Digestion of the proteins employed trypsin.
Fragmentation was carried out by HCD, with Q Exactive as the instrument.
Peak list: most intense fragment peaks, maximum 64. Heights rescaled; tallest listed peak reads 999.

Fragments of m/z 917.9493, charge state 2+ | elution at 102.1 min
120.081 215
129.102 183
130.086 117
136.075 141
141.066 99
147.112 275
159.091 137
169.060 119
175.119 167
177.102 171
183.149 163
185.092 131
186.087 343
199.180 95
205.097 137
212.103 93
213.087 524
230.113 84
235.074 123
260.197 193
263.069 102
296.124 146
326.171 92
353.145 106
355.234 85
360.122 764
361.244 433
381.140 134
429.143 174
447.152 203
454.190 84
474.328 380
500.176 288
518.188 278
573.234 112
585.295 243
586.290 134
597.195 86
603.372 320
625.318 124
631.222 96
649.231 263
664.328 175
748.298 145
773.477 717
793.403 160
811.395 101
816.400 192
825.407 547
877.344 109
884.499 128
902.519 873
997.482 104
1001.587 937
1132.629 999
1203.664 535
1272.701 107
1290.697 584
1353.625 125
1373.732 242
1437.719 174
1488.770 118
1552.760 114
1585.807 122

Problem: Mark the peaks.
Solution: y1 +K = 147.112; y2 +L = 260.197; y3 +T = 361.244; y4 +L = 474.328; y5 +E = 603.372; y7 +GI = 773.477; y8 +E = 902.519; y9 +V = 1001.587; y10 +M = 1132.629; y12 +AS = 1290.697; y13 +M[Oxidation] = 1437.719; y14 +D = 1552.760; y15++ +P = 825.407; b2 +AN = 186.087; y1-H2O = 129.102; y1-NH3 = 130.086; y13-CH4SO = 1373.732; y15-CH4SO = 1585.807; y15-H2O++ = 816.400; b2-NH3 = 169.060; b4-NH3 = 381.140; int PD-CO = 185.092; int NP = 212.103; int PD = 213.087; int DM[Oxidation]-CO = 235.074; int DM[Oxidation] = 263.069; int PDM[Oxidation] = 360.122; int PDM[Oxidation]AS = 518.188; int PDM[Oxidation]ASM = 649.231

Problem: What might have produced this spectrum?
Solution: ANPDM[Oxidation]ASMVEGIELTLK (95%) / ANPDM[Oxidation]SAMVEGIELTLK (5%)
The order of two neighbouring residues is in doubt.

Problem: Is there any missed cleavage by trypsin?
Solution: No missed cleavages.

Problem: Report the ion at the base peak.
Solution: m/z 1132.629 is assigned as y10, that is, the last 10 residues (MVEGIELTLK), charge 1+.

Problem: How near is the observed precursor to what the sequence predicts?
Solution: Theoretical m/z 917.9499; mass error -0.6 ppm.